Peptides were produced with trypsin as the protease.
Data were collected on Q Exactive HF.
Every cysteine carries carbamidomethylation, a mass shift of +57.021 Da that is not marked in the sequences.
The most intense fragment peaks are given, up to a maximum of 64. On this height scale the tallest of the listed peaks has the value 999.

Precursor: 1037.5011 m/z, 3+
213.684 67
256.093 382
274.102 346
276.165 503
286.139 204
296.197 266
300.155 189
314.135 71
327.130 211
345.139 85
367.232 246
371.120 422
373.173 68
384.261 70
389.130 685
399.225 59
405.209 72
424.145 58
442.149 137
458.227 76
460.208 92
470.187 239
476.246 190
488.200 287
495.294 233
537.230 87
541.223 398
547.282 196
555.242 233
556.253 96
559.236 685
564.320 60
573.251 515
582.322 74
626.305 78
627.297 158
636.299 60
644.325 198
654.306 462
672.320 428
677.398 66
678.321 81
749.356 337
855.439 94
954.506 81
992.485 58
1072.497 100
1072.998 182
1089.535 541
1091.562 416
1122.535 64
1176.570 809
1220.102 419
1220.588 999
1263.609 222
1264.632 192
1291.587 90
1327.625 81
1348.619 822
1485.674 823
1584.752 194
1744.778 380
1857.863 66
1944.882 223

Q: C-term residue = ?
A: Arginine, R.

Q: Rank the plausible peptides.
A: AIDGTDVPVVAQSICVHGDSPGSVAMAAETR, probability 0.99

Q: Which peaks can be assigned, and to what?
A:
276.165 → y2+ +TR
405.209 → y3+ +E
476.246 → y4+ +A
547.282 → y5+ +A
678.321 → y6+ +M
749.356 → y7+ +A
992.485 → y10+ +GSV
1089.535 → y11+ +P
1176.570 → y12+ +S
1291.587 → y13+ +D
1348.619 → y14+ +G
1485.674 → y15+ +H
1584.752 → y16+ +V
1744.778 → y17+ +C
1857.863 → y18+ +I
1944.882 → y19+ +S
1072.497 → y21++ +AQ
1220.102 → y24++ +PVV
300.155 → b3+ +AID
458.227 → b5+ +GT
573.251 → b6+ +D
672.320 → b7+ +V
555.242 → b6-H2O+
654.306 → b7-H2O+
644.325 → a7+
256.093 → internal DGT-H2O
274.102 → internal DGT
286.139 → internal IDG
296.197 → internal VPV
367.232 → internal PVVA
373.173 → internal GTDV
389.130 → internal DGTD
495.294 → internal PVVAQ
582.322 → internal PVVAQS
1072.998 → y21++ isotope

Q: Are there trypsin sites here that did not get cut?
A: None were missed.

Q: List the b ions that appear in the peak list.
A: b3, b5, b6 and b7.